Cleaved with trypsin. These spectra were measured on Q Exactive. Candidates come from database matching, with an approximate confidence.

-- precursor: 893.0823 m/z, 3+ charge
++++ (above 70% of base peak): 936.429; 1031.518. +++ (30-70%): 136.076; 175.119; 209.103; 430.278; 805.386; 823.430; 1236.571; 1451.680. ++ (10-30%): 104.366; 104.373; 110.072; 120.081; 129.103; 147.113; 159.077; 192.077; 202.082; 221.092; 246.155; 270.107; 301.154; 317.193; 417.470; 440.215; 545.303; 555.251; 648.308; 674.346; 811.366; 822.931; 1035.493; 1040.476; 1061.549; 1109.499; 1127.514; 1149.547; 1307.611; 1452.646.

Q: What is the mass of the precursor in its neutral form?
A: From (m/z − 1.00728) × 3 we get 2676.225 Da.

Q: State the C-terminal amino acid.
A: Arginine, symbol R.

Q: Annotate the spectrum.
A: 175.12 (y1 +R); 246.16 (y2 +A); 317.19 (y3 +A); 430.28 (y4 +I); 545.30 (y5 +D); 674.35 (y6 +E); 805.39 (y7 +M); 936.43 (y8 +M); 1035.49 (y9 +V); 1149.55 (y10 +N); 1236.57 (y11 +S); 1307.61 (y12 +A); 1451.68 (y14 +GS); 209.10 (b2 +AH); 648.31 (b7); 811.37 (b8 +Y); 1040.48 (b11 +GTA); 1127.51 (b12 +S); 1109.50 (b12-18); 555.25 (b12-18^2+); 159.08 (GT internal); 202.08 (SN internal); 221.09 (YG internal); 270.11 (PGD internal); 440.22 (PGDVA internal); 110.07 (H immonium); 136.08 (Y immonium)

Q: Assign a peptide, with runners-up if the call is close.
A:
- AHPGDVAYGTASVGSASNVMMEDIAAR | 99%